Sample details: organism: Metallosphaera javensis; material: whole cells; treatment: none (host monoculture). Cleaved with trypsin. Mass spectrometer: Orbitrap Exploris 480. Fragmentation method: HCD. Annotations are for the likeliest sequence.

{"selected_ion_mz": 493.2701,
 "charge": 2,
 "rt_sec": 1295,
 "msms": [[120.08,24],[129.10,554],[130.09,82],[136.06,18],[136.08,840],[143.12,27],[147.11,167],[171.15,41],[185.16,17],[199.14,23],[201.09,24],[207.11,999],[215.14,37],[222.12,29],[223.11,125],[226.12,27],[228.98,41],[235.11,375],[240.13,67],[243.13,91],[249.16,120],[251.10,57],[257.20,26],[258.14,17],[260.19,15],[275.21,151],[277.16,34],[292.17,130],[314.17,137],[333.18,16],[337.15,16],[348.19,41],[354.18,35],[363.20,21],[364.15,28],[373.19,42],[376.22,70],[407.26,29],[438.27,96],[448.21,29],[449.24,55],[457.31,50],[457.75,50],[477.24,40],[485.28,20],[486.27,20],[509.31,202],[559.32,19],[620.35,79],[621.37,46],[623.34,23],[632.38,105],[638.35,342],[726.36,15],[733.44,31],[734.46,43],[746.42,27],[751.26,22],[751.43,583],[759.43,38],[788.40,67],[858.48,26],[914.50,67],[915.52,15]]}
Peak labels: 207.11 [a2] | 136.08 [Y immonium] | 751.43 [y6] | 129.10 [y1-H2O] | 235.11 [b2] | 638.35 [y5] | 509.31 [y4] | 147.11 [y1] | 275.21 [y2] | 314.17 [LEA internal] | 292.17 [YK internal] | 249.16 [YL-CO internal] | 438.27 [y3] | 243.13 [LE internal] | 130.09 [y1-NH3] | 620.35 [y5-H2O] | 376.22 [y6++] | 914.50 [y7] | 449.24 [y7-NH3++] | 457.75 [y7++] | 348.19 [b3] | 477.24 [b4] | 215.14 [LE-CO internal] | 277.16 [YL internal] | 364.15 [EAY internal] | 257.20 [y2-H2O] | 201.09 [EA internal] | 363.20 [AYK internal]
Potential peptides:
#1 AYLEAYKK (confidence 99%)
Modified residues: none
Theoretical neutral mass: 984.5280 Da
Bond coverage: 7 of 7
Residues the ladder does not order: none